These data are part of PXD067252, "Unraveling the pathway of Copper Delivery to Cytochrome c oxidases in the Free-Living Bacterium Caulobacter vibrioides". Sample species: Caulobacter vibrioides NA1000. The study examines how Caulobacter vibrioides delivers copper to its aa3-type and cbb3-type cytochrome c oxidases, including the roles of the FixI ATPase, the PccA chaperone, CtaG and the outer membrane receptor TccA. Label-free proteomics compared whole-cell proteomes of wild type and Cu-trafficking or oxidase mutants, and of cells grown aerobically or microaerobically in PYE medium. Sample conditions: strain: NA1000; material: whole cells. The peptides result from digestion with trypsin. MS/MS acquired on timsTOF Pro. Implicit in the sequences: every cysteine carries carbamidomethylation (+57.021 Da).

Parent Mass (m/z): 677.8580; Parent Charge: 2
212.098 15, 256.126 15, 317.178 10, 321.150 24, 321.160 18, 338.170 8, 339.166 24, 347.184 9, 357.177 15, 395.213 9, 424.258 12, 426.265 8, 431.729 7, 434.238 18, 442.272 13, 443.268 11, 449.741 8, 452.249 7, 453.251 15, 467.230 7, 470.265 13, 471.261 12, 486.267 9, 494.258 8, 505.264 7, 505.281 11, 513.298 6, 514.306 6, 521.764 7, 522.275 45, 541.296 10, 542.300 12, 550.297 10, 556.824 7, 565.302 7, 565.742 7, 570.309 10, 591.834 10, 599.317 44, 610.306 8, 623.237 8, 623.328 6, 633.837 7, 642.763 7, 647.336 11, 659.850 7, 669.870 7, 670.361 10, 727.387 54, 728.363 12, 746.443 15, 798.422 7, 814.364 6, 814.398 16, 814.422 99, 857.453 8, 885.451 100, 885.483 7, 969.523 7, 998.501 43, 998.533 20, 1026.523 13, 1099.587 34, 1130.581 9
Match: GPTTLASGAVNPNR (0.99)
PTMs: none | Monoisotopic mass: 1353.7001 Da | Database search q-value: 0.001 | Precursor neutral mass: 1353.701 Da | Cleavage: one end was not made by the enzyme | Order not fixed by the main ion series: G1-T3, V10-R14
Marked peaks:
256.126 → b3
339.166 → b4-H2O
357.177 → b4
452.249 → b5-H2O
470.265 → b5
541.296 → b6
550.297 → y11++
599.317 → y5
670.361 → y6
727.387 → y7
814.422 → y8
885.451 → y9
998.533 → y10
1099.587 → y11